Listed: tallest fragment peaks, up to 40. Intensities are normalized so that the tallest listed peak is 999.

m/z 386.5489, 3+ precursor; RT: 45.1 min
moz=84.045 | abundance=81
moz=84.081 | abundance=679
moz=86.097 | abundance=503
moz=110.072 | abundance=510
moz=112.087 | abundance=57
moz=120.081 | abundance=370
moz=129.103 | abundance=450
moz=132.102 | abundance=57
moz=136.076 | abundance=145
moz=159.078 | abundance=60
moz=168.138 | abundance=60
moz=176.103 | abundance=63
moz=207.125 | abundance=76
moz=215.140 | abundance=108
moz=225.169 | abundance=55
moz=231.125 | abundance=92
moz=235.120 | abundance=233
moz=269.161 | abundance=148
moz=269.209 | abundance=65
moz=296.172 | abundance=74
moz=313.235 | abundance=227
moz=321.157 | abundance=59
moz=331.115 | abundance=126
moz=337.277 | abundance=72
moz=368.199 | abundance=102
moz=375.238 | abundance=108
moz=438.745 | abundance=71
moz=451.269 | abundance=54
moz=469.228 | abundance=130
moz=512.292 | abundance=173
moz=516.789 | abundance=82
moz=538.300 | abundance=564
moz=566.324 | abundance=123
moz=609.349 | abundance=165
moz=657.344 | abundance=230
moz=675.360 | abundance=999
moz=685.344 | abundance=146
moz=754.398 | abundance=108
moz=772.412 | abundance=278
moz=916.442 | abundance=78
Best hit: KLEDFQKHL (confidence 90%)
Elemental formula: C53H84N14O15
Calculated mass: 1156.6241 Da
Matched intensity: 36%
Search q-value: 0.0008
Precursor neutral mass: 1156.625 Da
Residues the ladder does not order: K1-L2, E3-K7
Annotated peaks:
ion	m/z
y1 +L	132.102
y2 +H	269.161
y7	916.442
b4-NH3	469.228
b4-NH3^2	235.120
immonium E-H2O	84.045
immonium K-NH3	84.081
immonium L/I	86.097
immonium H	110.072
immonium F	120.081

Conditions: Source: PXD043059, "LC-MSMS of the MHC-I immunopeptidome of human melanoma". Sample source (organism): Homo sapiens. The peptides went into the measurement without being digested by a protease. Instrument for these spectra: orbitrap.